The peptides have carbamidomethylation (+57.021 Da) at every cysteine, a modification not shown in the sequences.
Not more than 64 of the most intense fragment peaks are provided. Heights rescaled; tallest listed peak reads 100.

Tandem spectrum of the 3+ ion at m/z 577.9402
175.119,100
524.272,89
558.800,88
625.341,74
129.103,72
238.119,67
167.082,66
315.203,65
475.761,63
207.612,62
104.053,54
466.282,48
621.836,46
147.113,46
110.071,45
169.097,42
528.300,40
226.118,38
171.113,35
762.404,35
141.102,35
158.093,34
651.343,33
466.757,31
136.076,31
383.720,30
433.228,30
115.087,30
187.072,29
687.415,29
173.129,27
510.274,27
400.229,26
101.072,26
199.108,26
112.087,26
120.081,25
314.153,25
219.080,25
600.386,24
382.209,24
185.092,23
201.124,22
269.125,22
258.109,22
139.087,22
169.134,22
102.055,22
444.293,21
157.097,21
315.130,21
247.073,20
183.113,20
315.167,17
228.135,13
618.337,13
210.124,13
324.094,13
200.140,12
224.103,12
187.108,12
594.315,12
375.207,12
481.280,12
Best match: no peptide assigned
Neutral mass: 1730.799 Da

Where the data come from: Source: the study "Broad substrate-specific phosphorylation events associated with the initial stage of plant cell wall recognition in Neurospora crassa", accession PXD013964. The specimen is from Neurospora crassa. Recorded for this sample: strain: FGSC 2489; genotype: wild type; medium: Vogel's salts, pre-grown on 2% sucrose; treatment: cellobiose; dose: 0.5%; time: 2 minute; extract: IMAC phosphopeptide enrichment. Instrument: Q Exactive.